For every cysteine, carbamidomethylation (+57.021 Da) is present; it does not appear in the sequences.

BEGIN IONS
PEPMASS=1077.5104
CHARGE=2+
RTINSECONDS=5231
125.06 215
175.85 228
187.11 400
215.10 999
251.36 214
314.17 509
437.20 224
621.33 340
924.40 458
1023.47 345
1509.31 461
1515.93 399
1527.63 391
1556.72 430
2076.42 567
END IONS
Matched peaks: y3 +MMR (437.20) | y8 (924.40) | y9 +V (1023.47) | b2 +DV (215.10) | b3 +V (314.17) | a2 (187.11)
Peptide candidates:
1) DVVLNSGSEMVVAIMGDMMR (prob. 90%)
Formula: C88H152N24O30S4; Calculated monoisotopic mass: 2152.9989 Da; Bonds covered: 5 of 19; From protein: Formate--tetrahydrofolate ligase (fhs, S6A2T9); Location: 472-491; Precursor neutral mass: 2153.006 Da

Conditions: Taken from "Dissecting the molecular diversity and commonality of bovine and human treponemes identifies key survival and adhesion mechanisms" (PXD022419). Experimental condition: organism: Treponema pedis; material: cell pellet. Proteolysis was carried out with trypsin. The peptides were measured on Q Exactive.